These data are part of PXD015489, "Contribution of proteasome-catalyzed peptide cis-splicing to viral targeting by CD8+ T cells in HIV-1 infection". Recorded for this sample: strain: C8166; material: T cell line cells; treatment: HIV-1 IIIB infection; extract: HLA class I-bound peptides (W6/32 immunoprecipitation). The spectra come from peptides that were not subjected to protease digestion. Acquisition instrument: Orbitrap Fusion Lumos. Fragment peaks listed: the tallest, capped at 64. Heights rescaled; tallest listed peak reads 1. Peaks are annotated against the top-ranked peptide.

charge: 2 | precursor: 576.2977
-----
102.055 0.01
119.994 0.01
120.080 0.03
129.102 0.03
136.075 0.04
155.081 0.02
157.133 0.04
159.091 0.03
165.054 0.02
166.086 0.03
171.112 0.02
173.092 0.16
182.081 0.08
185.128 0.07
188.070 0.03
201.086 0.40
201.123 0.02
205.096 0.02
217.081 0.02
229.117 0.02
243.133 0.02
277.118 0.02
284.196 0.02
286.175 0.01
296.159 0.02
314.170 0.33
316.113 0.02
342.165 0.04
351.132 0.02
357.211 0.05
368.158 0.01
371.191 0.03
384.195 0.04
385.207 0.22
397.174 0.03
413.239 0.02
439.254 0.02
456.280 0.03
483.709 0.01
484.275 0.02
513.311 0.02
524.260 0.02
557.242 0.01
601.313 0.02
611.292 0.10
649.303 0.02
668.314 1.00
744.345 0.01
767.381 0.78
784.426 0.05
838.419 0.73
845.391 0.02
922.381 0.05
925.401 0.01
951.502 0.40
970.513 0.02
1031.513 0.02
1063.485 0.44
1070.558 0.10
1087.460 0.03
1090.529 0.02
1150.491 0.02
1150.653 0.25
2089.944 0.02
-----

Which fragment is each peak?
182.081 y1, 368.158 y2, 524.260 y3, 611.292 y4, 668.314 y5, 767.381 y6, 384.195 y6++, 838.419 y7, 951.502 y8, 201.086 b2, 314.170 b3, 385.207 b4, 484.275 b5, 784.426 b8, 970.513 b9, 296.159 b3-H2O, 173.092 a2, 286.175 a3, 357.211 a4, 456.280 a5, 157.133 internal LA-CO, 171.112 internal AV, 185.128 internal LA, 243.133 internal EL, 284.196 internal LAV, 413.239 internal ELAV, 102.055 imm(E), 136.075 imm(Y), 159.091 imm(W)

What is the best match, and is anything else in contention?
1) AELAVGSRWY (confidence 99%)

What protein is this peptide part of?
Calcium uptake protein 1, mitochondrial (MICU1, Q9BPX6), residues 11 to 20.

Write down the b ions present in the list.
b2, b3, b4, b5, b8 and b9.

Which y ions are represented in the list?
y1, y2, y3, y4, y5, y6, y7 and y8.

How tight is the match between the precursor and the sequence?
Calc. m/z 576.2958, error +3.2 ppm.